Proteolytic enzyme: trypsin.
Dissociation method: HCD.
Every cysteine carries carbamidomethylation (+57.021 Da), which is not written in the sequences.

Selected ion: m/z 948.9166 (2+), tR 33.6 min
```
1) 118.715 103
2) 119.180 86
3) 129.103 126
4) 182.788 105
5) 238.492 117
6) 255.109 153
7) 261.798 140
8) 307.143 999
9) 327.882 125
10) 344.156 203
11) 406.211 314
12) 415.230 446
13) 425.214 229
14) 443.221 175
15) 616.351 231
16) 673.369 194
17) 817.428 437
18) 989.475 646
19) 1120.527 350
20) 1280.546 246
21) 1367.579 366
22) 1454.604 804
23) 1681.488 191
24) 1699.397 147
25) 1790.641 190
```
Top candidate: AGASGVSSCMGDSGGPLVCK, almost certain
PTMs: only the fixed ones | Elemental formula: C74H125N23O29S3 | Calculated mass: 1895.8176 Da | Explained intensity: 81% | Bond coverage: 11 of 19 | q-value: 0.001 | Observed mass: 1895.819 Da | Specificity: one end was not made by the enzyme | Order taken from the database: A1-G5, G11-D12, S13-G14, P16-L17, C19-K20
Peak identities:
```
1) 118.715 103 [?]
2) 119.180 86 [?]
3) 129.103 126 [y1-H2O]
4) 182.788 105 [?]
5) 238.492 117 [?]
6) 255.109 153 [?]
7) 261.798 140 [?]
8) 307.143 999 [y2]
9) 327.882 125 [?]
10) 344.156 203 [b5]
11) 406.211 314 [y3]
12) 415.230 446 [a6]
13) 425.214 229 [b6-H2O]
14) 443.221 175 [b6]
15) 616.351 231 [y5]
16) 673.369 194 [y6]
17) 817.428 437 [y8]
18) 989.475 646 [y10]
19) 1120.527 350 [y11]
20) 1280.546 246 [y12]
21) 1367.579 366 [y13]
22) 1454.604 804 [y14]
23) 1681.488 191 [?]
24) 1699.397 147 [?]
25) 1790.641 190 [?]
```